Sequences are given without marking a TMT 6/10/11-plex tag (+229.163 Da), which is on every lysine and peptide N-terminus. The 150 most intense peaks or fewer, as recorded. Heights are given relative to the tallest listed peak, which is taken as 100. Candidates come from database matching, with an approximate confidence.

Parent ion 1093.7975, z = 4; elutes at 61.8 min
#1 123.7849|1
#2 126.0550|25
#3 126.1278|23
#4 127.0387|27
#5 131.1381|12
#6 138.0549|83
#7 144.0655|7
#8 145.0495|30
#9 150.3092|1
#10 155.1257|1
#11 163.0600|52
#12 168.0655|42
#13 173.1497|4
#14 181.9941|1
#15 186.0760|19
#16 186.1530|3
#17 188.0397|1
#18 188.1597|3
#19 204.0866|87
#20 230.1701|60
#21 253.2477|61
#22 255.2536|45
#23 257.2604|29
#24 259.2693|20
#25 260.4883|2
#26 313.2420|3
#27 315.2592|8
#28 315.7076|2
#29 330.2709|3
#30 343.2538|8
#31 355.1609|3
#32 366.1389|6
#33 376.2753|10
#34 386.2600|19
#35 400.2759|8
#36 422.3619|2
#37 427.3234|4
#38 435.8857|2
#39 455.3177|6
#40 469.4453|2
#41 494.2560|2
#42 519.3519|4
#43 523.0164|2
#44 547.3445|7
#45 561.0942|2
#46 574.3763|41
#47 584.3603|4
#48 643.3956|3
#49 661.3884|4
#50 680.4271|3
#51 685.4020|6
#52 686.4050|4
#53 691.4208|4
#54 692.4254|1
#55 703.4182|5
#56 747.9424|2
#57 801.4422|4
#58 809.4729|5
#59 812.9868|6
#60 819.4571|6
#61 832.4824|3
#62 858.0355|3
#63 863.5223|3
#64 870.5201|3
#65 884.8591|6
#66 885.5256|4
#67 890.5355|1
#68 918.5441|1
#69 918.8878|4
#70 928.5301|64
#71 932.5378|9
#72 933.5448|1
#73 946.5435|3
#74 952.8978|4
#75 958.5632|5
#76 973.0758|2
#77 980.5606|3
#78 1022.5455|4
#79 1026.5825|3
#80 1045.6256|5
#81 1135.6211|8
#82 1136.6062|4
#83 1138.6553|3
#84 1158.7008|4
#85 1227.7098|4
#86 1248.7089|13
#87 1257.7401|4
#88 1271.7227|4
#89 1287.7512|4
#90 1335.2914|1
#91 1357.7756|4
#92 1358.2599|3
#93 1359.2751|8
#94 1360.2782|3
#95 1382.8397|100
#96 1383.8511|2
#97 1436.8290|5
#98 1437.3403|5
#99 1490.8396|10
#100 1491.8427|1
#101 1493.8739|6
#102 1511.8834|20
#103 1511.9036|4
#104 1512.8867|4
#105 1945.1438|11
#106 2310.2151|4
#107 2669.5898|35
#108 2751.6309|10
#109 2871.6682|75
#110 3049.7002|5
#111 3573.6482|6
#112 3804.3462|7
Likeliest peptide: IGFN(HexNAc2Hex8)GTLLIEPKPQEPTK [fairly confident, 90%]
Mods: an N-glycan of composition HexNAc2Hex8 on N4
Error: +0.5 ppm
Intensity explained: 56%
Protein match: Xylose isomerase (KIW84_040385, A0A9D4XA28)
Position in protein: 266-283
Protein's organism: Pisum sativum
Observed mass: 4371.161 Da
Stretches of unproven order: G5-T6, P13-Q14, P16-T17
Fragment ions:
376.2753 y1+
574.3763 y3+
703.4182 y4+
928.5301 y6+
643.3956 y7++
1382.8397 y8+
1511.8834 y9+
812.9868 y10++
343.2538 b1+
400.2759 b2+
547.3445 b3+
661.3884 b4+
819.4571 b6+
932.5378 b7+
1045.6256 b8+
1158.7008 b9+
1287.7512 b10+
685.4020 y4-H2O+
1493.8739 y9-H2O+
801.4422 b6-H2O+
1138.6553 b17-H2O++
315.2592 a1+
519.3519 a3+
138.0549 HexNAc fragment
144.0655 HexNAc fragment
168.0655 HexNAc-2H2O
186.0760 HexNAc-H2O
204.0866 HexNAc
366.1389 HexHexNAc
890.5355 Y0+++
1436.8290 Y1++
2669.5898 Y0+
355.1609 int. PQE
427.3234 int. PK-CO
455.3177 int. PK
584.3603 int. EPK
680.4271 int. PKPQ
809.4729 int. PKPQE
230.1701 tag ion
126.1278 reporter ion
131.1381 reporter ion
686.4050 y4-H2O+ 13C
933.5448 b7+ 13C
1383.8511 y8+ 13C
1437.3403 Y1++ 13C
1512.8867 y9+ 13C

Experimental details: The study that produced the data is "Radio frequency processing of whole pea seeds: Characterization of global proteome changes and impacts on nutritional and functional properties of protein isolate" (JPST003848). Organism: Lathyrus oleraceus subsp. oleraceus. Sample details: material: seed protein isolate. Digestion of the proteins employed trypsin. For these measurements the instrument was Q Exactive.